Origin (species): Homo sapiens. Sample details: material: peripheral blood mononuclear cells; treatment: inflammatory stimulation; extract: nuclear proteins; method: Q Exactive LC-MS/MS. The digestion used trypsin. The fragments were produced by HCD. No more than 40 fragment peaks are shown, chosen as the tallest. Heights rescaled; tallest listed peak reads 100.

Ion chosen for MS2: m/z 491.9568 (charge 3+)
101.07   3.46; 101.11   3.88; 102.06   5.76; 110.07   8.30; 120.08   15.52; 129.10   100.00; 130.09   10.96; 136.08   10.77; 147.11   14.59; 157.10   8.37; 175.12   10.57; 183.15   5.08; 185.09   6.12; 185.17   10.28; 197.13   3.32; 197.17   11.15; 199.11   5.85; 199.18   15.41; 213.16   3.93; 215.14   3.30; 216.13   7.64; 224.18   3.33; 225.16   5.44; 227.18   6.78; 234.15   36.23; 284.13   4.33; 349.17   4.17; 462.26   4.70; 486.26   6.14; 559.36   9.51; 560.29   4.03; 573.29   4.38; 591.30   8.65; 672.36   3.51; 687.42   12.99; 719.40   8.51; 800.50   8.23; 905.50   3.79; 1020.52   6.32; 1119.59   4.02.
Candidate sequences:
* KLIVDSVKELDSK 0.99
Modifications: none | Formula: C65H116N16O22 | Bond coverage: 9 of 12 | Protein: Double-strand-break repair protein rad21 homolog (RAD21, O60216) | Protein's organism: Homo sapiens | Residues whose order the peaks leave open: K1-I3, S6-V7
Labelled peaks:
101.07   3.46 = ?; 101.11   3.88 = a1; 102.06   5.76 = immonium E; 110.07   8.30 = ?; 120.08   15.52 = ?; 129.10   100.00 = y1-H2O; 130.09   10.96 = y1-NH3; 136.08   10.77 = ?; 147.11   14.59 = y1; 157.10   8.37 = ?; 175.12   10.57 = ?; 183.15   5.08 = ?; 185.09   6.12 = ?; 185.17   10.28 = ?; 197.13   3.32 = ?; 197.17   11.15 = ?; 199.11   5.85 = ?; 199.18   15.41 = ?; 213.16   3.93 = ?; 215.14   3.30 = ?; 216.13   7.64 = y2-H2O; 224.18   3.33 = b2-H2O; 225.16   5.44 = b2-NH3; 227.18   6.78 = ?; 234.15   36.23 = y2; 284.13   4.33 = ?; 349.17   4.17 = y3; 462.26   4.70 = y4; 486.26   6.14 = KELD internal; 559.36   9.51 = ?; 560.29   4.03 = y10 2+; 573.29   4.38 = y5-H2O; 591.30   8.65 = y5; 672.36   3.51 = ?; 687.42   12.99 = ?; 719.40   8.51 = y6; 800.50   8.23 = ?; 905.50   3.79 = y8; 1020.52   6.32 = y9; 1119.59   4.02 = y10.